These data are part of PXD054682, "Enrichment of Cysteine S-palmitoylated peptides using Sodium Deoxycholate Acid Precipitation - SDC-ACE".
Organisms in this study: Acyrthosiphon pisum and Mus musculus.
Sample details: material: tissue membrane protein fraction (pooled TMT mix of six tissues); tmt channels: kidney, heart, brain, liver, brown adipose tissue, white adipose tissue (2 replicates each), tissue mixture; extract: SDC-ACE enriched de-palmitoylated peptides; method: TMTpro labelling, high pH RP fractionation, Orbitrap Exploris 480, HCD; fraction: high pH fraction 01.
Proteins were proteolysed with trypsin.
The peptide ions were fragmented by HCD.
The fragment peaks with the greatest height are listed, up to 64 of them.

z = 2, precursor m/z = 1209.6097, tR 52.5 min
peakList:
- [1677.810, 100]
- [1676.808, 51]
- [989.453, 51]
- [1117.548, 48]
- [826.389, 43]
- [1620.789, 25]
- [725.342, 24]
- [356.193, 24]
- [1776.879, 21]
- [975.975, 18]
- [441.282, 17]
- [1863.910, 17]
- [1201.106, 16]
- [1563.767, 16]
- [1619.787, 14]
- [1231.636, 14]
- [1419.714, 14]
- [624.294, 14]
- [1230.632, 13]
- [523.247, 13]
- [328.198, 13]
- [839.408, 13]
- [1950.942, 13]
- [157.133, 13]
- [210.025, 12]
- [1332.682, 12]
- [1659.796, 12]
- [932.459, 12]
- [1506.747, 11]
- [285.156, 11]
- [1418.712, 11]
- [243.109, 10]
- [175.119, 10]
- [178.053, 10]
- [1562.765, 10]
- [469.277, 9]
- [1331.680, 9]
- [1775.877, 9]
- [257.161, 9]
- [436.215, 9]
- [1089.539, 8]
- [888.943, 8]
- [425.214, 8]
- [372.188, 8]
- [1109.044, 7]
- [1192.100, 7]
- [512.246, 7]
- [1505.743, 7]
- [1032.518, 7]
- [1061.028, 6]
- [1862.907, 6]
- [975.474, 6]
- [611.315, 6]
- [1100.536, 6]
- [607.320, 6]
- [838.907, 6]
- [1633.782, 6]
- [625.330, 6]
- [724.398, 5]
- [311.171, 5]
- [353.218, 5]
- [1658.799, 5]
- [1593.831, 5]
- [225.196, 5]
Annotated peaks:
157.13  a2
175.12  y1
285.16  internal IGGG
328.20  a5
356.19  b5
436.22  y4
441.28  a6
469.28  b6
523.25  y5
624.29  y6
625.33  b8-H2O
724.40  b9-H2O
725.34  y7
826.39  y8
838.91  y17 2+
975.47  y20 2+
989.45  y9
1109.04  y24-NH3 2+
1117.55  y10
1201.11  precursor-NH3 2+
1230.63  y11
1231.64  y11 M+1
1331.68  y12
1332.68  y12 M+1
1418.71  y13
1419.71  y13 M+1
1505.74  y14
1506.75  y14 M+1
1562.77  y15
1563.77  y15 M+1
1619.79  y16
1620.79  y16 M+1
1658.80  y17-H2O
1659.80  y17-NH3
1676.81  y17
1677.81  y17 M+1
1775.88  y18
1862.91  y19
Possible identities:
#1 AIGGGLSSVGGGSSTIKYTTTSSSSR	0.99
PTMs: none
Molecular formula: C99H168N30O40
Theoretical neutral mass: 2417.2034 Da
Share of listed intensity explained: 74%
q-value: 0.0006
From protein: Keratin, type II cytoskeletal 6A (KRT6A, P02538)
Taxon: Homo sapiens
Measured neutral mass: 2417.205 Da